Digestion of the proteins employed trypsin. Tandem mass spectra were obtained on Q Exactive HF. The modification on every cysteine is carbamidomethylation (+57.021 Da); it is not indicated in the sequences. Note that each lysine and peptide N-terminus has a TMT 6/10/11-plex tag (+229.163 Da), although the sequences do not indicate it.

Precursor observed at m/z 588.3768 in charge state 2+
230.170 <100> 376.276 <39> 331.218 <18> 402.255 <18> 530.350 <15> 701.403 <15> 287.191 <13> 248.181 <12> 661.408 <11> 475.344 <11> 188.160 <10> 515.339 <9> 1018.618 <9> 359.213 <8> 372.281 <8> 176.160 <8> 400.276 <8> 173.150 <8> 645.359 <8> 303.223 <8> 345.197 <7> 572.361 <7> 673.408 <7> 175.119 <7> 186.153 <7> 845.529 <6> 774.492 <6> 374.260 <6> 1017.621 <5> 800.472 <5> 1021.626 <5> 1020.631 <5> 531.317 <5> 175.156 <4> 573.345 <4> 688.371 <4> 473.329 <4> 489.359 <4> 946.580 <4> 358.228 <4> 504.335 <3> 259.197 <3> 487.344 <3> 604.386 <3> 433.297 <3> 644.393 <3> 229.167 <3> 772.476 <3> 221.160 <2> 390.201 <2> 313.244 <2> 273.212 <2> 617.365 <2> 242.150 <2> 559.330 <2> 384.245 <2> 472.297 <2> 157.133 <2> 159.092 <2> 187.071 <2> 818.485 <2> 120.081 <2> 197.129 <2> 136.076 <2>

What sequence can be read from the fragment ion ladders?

For the precursor at m/z 588.3768 in charge state 2+, the neutral mass is 1174.739 Da.

The y series goes from the C-terminus, and its starting value is water plus a proton (19.018):
y1 376.276: +357.258 = K(+229.16)
y2 475.344: +99.068 = V
y3 604.386: +129.042 = E
y4 661.408: +57.022 = G
y5 774.492: +113.084 = L/I
y6 845.529: +71.037 = A
Delta mass, final y ion to intact peptide (MH+): 330.22 = T with the terminal +229.16

In the b series, reading runs from the N-terminus and begins at a proton (1.007):
b1 331.218: +330.211 = T with the terminal +229.16
b2 402.255: +71.037 = A
b3 515.339: +113.084 = L/I
b4 572.361: +57.022 = G
b5 701.403: +129.042 = E
b6 800.472: +99.069 = V
Last b ion to whole peptide (MH+, less water): 357.26 = K(+229.16)

With a calculated mass of 1174.733 Da, TALGEVK is the matched peptide. The mass differences alone cannot distinguish L from I.

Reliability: 90%
Peak labels:
376.276	y1
475.344	y2
604.386	y3
661.408	y4
774.492	y5
845.529	y6
331.218	b1
402.255	b2
515.339	b3
572.361	b4
701.403	b5
800.472	b6
384.245	b2-18
303.223	a1
374.260	a2
487.344	a3
673.408	a5
772.476	a6
242.150	int(ALG)
230.170	intact tag
Probable co-eluting peptide: GLMNPGK (2+), giving b2 400.276, y2 433.297, y3 530.350, b3 531.317, y4 644.393, b4 645.359